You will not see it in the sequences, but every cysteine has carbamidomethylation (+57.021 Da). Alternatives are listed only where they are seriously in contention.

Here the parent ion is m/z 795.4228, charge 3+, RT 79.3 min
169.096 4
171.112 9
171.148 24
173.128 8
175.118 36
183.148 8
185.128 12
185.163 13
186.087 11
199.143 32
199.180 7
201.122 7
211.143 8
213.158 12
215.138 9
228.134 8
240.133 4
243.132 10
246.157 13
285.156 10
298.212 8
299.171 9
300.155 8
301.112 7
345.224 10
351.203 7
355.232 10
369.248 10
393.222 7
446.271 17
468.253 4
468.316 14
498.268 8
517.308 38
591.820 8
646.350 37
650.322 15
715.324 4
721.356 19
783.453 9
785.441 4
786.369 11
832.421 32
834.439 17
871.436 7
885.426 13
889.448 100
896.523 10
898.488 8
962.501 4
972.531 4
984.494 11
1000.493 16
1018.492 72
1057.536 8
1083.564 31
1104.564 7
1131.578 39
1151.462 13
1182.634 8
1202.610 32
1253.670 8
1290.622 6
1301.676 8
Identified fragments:
171.11	internal GI
171.15	a2
173.13	internal SL-CO
175.12	y1
185.13	internal AI
186.09	internal GQ
199.14	b2
201.12	internal SL
215.14	internal IE-CO
228.13	internal QV
243.13	internal IE
246.16	y2
285.16	internal GQV
298.21	b3
299.17	internal QVA
300.16	internal IEG
301.11	internal DGQ
345.22	y3
355.23	b4
369.25	internal VVGI
446.27	y4
468.32	b5
517.31	y5
646.35	y6
783.45	b8
832.42	y7
871.44	y8-H2O
889.45	y8
898.49	b9
1018.49	y9
1083.56	b11
1131.58	y10
1182.63	b12
1202.61	y11
1253.67	b13
1301.68	y12
Possible sequences:
1. VVVGIDSLDGQVAIEGWEATVAR (firm)
Modifications: none
Protein's organism: Moorella thermoacetica
Residues the ladder does not order: D6-L8, G10-Q11

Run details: The sample was sourced from Moorella thermoacetica ATCC 39073. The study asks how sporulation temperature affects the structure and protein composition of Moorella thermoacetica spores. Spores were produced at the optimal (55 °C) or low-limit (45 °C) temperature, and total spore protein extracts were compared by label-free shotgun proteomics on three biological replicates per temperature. Cleaved with trypsin. Spectra were recorded on Exactive Plus using HCD fragmentation.